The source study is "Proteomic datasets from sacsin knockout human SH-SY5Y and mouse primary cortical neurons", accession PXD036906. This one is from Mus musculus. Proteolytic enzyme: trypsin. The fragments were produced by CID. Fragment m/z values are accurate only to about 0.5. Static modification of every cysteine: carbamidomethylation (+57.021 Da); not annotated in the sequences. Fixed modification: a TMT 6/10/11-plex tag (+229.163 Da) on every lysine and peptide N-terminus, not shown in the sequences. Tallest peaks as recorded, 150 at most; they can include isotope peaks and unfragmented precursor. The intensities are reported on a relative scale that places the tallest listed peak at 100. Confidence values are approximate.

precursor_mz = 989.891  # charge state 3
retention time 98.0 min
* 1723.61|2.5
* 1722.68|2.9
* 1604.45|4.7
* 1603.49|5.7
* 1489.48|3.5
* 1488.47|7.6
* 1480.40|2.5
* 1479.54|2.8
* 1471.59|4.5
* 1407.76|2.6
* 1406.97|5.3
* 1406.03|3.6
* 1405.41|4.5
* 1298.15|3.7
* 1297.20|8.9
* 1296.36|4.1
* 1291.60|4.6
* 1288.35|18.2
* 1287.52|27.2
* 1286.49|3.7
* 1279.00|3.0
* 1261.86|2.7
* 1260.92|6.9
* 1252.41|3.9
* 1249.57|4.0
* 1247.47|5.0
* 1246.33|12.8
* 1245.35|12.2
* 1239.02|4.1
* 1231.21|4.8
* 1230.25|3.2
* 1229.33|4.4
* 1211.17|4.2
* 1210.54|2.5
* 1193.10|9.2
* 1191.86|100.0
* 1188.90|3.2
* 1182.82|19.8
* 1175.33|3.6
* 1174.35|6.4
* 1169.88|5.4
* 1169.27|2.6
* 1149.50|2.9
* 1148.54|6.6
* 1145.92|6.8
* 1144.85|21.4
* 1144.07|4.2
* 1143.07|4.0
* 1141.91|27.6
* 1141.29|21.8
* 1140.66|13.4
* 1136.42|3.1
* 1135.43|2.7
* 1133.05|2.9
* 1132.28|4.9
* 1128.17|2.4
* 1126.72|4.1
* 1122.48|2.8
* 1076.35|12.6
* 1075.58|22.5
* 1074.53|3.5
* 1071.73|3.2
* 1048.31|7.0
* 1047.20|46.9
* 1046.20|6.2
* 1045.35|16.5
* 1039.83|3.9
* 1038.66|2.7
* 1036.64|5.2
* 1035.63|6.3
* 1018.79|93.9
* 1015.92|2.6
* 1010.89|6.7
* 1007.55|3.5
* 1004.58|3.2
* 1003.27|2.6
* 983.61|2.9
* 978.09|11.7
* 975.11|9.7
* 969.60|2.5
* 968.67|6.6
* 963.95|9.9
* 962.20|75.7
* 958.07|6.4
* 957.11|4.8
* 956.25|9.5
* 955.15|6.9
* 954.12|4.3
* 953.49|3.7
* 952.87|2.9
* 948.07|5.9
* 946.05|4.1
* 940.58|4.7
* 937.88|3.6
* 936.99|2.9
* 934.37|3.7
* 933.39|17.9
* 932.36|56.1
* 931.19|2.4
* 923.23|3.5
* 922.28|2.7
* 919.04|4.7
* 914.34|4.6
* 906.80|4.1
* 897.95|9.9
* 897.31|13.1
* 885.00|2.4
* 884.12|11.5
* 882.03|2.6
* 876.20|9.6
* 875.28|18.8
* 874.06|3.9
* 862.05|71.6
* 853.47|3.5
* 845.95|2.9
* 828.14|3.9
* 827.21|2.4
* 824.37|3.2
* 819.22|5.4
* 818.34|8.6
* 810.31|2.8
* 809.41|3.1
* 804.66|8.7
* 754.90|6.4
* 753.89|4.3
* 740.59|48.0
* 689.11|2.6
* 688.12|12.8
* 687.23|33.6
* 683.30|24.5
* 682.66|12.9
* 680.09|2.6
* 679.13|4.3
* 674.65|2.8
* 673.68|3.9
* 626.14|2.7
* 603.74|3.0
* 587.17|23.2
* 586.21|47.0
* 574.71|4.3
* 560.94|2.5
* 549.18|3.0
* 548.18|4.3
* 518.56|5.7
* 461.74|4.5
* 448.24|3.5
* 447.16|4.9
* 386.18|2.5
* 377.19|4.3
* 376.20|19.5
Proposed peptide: RPNVLLLLTDDQDAELGGMTPLK 99%
PTMs: only the fixed ones
Molecular formula: C125[13C]8H225N31[15N]2O40S
Calculated mass: 2966.6516 Da
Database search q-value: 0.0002
Protein match: N-acetylglucosamine-6-sulfatase (Gns, Q8BFR4)
Taxon: Mus musculus
Measured neutral mass: 2966.651 Da
What each peak is: 376.20 is y1; 586.21 is y3; 687.23 is y4; 818.34 is y5; 875.28 is y6; 932.36 is y7; 1045.35 is y8; 1136.42 is y19++; 386.18 is b1; 809.41 is b5; 1148.54 is b8; 1249.57 is b9; 683.30 is b10++; 740.59 is b11++; 804.66 is b12++; 1722.68 is b13; 862.05 is b13++; 897.31 is b14++; 962.20 is b15++; 1018.79 is b16++; 1047.20 is b17++; 1075.58 is b18++; 1141.29 is b19++; 1191.86 is b20++; 914.34 is y7-H2O; 1287.52 is b22-H2O++; 377.19 is y1 isotope; 587.17 is y3 isotope; 688.12 is y4 isotope; 819.22 is y5 isotope; 876.20 is y6 isotope; 933.39 is y7 isotope; 1046.20 is y8 isotope; 1149.50 is b8 isotope; 1723.61 is b13 isotope